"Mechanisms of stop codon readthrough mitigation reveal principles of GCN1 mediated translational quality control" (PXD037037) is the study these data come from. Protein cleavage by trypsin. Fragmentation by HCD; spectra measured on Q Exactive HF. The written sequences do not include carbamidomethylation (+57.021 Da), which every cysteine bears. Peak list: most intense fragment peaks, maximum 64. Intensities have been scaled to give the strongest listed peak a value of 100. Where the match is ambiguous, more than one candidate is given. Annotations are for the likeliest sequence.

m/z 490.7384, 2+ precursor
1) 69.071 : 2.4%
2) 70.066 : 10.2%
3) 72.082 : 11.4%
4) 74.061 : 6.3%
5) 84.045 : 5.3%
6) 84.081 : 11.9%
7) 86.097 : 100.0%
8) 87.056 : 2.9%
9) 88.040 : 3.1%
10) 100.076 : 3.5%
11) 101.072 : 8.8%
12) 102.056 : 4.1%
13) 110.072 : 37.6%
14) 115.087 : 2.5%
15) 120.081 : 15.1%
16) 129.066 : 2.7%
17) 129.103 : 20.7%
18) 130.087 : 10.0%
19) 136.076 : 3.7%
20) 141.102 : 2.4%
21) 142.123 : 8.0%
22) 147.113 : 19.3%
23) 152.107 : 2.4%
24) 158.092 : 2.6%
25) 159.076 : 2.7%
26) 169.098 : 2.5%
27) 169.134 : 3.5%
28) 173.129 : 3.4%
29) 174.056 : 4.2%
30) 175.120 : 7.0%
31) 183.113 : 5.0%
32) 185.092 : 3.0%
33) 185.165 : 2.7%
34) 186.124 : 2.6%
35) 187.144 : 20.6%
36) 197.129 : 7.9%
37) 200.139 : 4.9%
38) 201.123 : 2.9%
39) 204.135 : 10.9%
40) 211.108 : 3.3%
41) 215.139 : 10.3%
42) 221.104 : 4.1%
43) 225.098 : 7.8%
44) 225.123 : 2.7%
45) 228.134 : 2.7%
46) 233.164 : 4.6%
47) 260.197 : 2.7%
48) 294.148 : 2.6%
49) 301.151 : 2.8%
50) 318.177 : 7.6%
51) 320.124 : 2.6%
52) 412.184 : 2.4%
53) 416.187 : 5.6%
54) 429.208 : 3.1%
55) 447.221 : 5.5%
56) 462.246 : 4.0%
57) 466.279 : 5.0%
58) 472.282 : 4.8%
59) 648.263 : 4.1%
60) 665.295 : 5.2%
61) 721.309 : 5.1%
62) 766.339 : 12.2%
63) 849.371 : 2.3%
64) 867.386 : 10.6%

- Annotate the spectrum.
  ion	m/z
Imm-L/I	86.097
y1-H2O	129.103
a2	187.144
y1	147.113
y6	766.339
Imm-K-NH3	84.081
y2	204.135
y7	867.386
b2	215.139
y1-NH3	130.087
b2-H2O	197.129
y3	318.177
Imm-T	74.061
y4	447.221
Imm-E-H2O	84.045
y5	665.295
Imm-E	102.056
y5-NH3	648.263
y4-H2O	429.208
Imm-N	87.056
y3-NH3	301.151
y2-H2O	186.124
int(TW[Dioxidation])	320.124
y7-H2O	849.371

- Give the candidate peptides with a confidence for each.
  ITTW[Dioxidation]ENGK
Estimated confidence: high

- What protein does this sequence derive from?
  ATP synthase subunit epsilon, mitochondrial (hpo-18, O16298, Caenorhabditis elegans), residues 44 to 51.

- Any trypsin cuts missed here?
  No missed cleavages.

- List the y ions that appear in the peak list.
  y1, y2, y3, y4, y5, y6 and y7.

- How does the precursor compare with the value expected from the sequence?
  theoretical_mz=490.7378; error=+1.2 ppm.